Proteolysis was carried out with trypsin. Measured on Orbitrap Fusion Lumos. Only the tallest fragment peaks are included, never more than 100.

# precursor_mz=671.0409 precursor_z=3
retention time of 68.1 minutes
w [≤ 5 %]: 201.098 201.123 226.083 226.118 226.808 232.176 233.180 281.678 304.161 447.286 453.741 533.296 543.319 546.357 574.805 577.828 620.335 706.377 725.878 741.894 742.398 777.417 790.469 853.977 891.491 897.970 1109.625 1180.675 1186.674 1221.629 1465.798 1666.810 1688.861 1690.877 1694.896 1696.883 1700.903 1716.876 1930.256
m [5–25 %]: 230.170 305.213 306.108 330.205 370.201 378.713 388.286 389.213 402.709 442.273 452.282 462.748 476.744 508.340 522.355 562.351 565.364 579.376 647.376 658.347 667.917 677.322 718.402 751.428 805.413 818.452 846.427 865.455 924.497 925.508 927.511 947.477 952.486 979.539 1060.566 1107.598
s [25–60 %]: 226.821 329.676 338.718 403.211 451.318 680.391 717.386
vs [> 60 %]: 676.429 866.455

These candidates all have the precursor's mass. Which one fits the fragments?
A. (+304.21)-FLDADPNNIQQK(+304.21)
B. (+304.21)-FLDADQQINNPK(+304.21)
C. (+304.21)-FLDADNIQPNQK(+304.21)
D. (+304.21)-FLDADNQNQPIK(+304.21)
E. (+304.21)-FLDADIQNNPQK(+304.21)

The answer is E, (+304.21)-FLDADIQNNPQK(+304.21). Compare the matched b and y ions: 7 for A, 6 for B, 9 for C, 6 for D and 13 for E.

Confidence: 99%
Marked peaks:
ion	m/z
b5	866.46
y3	676.43
y1	451.32
b3	680.39
y3 2+	338.72
y2	579.38
b6	979.54
b1	452.28
b2	565.36
intact tag	305.21
y2-NH3	562.35
b4	751.43
b7	1107.60
y3-NH3 2+	330.21
y2-NH3 2+	281.68
y4	790.47
b8	1221.63
internal-PQ	226.12
Probable co-eluting peptide: (+304.21)-HTDFFLTEPSSSALR [z=3] - b2 543.32, y6 620.34, b3 658.35, y7 717.39, b4 805.41, y8 846.43, y9 947.48, b5 952.49, y10 1060.57